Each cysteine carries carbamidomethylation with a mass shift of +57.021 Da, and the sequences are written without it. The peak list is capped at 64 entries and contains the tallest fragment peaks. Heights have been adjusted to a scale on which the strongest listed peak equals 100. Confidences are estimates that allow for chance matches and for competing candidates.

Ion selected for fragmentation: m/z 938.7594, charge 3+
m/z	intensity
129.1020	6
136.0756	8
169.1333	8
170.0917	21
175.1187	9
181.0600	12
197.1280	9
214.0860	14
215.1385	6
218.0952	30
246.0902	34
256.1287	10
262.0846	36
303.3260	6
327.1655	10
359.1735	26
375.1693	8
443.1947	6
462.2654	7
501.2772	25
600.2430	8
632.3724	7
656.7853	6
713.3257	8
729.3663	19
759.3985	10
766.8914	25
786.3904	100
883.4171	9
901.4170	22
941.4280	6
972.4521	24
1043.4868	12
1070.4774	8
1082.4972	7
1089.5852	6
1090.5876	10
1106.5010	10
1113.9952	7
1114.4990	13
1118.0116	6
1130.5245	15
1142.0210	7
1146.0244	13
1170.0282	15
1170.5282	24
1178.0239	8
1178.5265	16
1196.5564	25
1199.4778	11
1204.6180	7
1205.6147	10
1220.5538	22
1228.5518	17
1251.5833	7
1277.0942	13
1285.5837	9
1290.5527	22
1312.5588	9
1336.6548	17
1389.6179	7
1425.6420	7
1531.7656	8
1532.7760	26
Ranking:
1. NMITGAAQM[Oxidation]DGAILVCSAADGPMPQTR and a sodium ion in place of a proton (+21.982 Da), position not fixed by the fragments (likely)
2. NM[Oxidation]ITGAAQMDGAILVCSAADGPMPQTR + a sodium ion in place of a proton (+21.982 Da) (site open) (unlikely)
Observed mass: 2813.256 Da
Peak identities, taking the likeliest candidate: 175.1187 [y1]; 501.2772 [y4]; 729.3663 [y6]; 786.3904 [y7]; 901.4170 [y8]; 972.4521 [y9]; 1043.4868 [y10]; 1130.5245 [y11]; 1290.5527 [y12]; 1389.6179 [y13]; 1113.9952 [y21++]; 1178.0239 [y23++]; 1228.5518 [y24++]; 246.0902 [b2]; 359.1735 [b3]; 1199.4778 [b12]; 1312.5588 [b13]; 1425.6420 [b14]; 1146.0244 [y23-CH4SO++]; 1196.5564 [y24-CH4SO++]; 443.1947 [b4-NH3]; 218.0952 [a2]; 197.1280 [internal IT-H2O]; 215.1385 [internal IT]; 327.1655 [internal PQT]; 1114.4990 [y21++ 13C]; 1178.5265 [y23++ 13C]

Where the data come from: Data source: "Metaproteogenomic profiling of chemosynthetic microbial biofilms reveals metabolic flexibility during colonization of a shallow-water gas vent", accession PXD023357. The sample: organism: microbial mat metagenome (Epsilon- and Gammaproteobacteria); material: filamentous microbial biofilm; setting: shallow-water marine gas vent, about 3 m depth; extract: total protein, Laemmli buffer and urea, in-gel trypsin digest; method: label-free nanoLC-MS/MS, C18, Q Exactive HF, data-dependent acquisition. Proteins were digested with trypsin.